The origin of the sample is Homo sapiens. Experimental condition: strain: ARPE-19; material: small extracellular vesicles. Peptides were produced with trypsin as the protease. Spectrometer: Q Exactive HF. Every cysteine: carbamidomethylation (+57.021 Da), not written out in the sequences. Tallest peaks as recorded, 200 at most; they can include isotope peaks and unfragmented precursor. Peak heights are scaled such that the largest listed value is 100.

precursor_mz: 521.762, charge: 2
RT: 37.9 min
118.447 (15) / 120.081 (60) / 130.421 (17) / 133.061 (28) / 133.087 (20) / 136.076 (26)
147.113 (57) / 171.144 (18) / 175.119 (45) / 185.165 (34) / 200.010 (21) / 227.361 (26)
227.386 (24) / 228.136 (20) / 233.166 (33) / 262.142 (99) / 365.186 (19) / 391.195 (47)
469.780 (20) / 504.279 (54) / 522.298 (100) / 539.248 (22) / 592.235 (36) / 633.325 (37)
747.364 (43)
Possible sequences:
  [Gln->pyro-Glu]-QALNEIESR	almost certain
Bonds covered: 5 of 8; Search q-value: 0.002; Protein: Syntaxin-2 (STX2, P32856); Residues: 189-197; Taxon: Homo sapiens
Explained peaks: 175.119 y1 | 391.195 y3 | 504.279 y4 | 539.248 b5 | 633.325 y5 | 747.364 y6